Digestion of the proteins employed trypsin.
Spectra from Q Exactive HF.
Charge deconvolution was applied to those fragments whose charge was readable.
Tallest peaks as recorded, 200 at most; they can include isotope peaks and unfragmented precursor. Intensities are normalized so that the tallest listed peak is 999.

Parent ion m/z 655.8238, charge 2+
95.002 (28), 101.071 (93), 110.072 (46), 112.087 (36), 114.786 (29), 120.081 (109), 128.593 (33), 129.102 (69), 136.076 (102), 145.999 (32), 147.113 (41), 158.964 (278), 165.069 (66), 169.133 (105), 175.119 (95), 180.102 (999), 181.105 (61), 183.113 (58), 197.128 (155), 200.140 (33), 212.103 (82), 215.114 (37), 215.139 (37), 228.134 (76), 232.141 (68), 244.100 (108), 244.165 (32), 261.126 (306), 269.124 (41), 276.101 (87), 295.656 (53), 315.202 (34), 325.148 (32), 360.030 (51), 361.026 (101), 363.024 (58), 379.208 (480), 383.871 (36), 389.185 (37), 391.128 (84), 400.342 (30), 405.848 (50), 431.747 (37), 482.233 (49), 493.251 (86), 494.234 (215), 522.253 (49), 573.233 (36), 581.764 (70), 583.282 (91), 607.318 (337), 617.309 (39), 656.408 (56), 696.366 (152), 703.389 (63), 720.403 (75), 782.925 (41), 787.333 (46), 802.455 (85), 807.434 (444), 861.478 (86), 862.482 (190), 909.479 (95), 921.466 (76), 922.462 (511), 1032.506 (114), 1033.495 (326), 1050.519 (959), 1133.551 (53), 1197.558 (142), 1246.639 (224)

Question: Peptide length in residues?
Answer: It contains 11 residues.

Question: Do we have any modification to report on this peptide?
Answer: Yes. What should be reported: oxidation on M2.

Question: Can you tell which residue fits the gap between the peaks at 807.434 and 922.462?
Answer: The gap equals 115.028 and corresponds to aspartate (D), which has a residue mass of 115.027.

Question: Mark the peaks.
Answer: 175.119 is y(1) +R; 232.141 is y(2) +G; 379.208 is y(3) +F; 494.234 is y(4) +D; 607.318 is y(5) +L; 720.403 is y(6) +I; 807.434 is y(7) +S; 922.462 is y(8) +D; 1050.519 is y(9) +Q; 1197.558 is y(10) +M(ox); 261.126 is b(2) +IM(ox); 389.185 is b(3) +Q; 215.114 is y(2)-NH3; 1032.506 is y(9)-H2O; 1033.495 is y(9)-NH3; 1133.551 is y(10)-CH4SO; 197.128 is b(2)-CH4SO; 573.233 is b(5)-H2O; 276.101 is int. M(ox)Q; 391.128 is int. M(ox)QD; 101.071 is imm(Q); 112.087 is imm(R-NH3); 120.081 is imm(F)

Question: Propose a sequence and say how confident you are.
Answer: IM(ox)QDSILDFGR
ID confidence: firm, 99%